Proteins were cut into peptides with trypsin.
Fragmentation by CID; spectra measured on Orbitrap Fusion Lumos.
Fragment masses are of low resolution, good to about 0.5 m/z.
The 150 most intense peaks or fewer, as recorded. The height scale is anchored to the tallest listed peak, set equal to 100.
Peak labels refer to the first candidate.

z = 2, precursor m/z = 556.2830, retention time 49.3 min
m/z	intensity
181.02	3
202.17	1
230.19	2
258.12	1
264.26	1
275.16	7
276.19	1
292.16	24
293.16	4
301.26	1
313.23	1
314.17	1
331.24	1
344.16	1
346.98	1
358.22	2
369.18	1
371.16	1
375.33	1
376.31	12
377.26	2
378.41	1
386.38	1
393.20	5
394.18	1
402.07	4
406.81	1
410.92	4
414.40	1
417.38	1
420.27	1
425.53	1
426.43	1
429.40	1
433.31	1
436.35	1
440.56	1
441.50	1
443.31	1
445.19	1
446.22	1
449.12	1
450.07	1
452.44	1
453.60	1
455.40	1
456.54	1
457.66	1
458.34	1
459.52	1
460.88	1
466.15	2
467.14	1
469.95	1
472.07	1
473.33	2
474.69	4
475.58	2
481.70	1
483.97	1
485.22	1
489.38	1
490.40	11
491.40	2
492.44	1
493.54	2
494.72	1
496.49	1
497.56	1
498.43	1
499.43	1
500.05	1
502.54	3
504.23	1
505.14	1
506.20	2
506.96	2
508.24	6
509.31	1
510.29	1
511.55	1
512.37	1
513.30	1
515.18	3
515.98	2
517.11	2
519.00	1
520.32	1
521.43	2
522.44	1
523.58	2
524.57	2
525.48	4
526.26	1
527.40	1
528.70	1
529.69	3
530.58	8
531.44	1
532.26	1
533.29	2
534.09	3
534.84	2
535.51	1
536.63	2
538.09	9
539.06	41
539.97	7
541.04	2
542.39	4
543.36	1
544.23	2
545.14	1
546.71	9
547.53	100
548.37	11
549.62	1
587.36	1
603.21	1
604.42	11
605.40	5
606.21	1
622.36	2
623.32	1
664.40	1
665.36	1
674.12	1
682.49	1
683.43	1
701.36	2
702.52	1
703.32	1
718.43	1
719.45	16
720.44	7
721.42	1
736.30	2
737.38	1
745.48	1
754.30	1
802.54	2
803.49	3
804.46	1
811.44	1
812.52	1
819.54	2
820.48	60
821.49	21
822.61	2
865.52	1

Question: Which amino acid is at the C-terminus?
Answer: K = lysine.

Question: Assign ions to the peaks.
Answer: 376.31 y1 +K[TMT6plex]; 490.40 y2 +N; 604.42 y3 +N; 719.45 y4 +D; 820.48 y5 +T; 410.92 y5^2; 292.16 b2 +YQ; 393.20 b3 +T; 508.24 b4 +D; 622.36 b5 +N; 802.54 y5-H2O; 803.49 y5-NH3; 275.16 b2-NH3; 547.53 p-H2O^2; 377.26 y1 13C; 394.18 b3 13C; 491.40 y2 13C; 509.31 b4 13C; 623.32 b5 13C; 720.44 y4 13C; 804.46 y5-NH3 13C; 821.49 y5 13C

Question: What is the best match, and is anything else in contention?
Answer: YQTDNNK[TMT6plex]
Match probability: 0.99

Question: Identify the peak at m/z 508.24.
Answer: The ion b4 gives the peak at m/z 508.24; it corresponds to the first 4 residues (YQTD), charge 1+.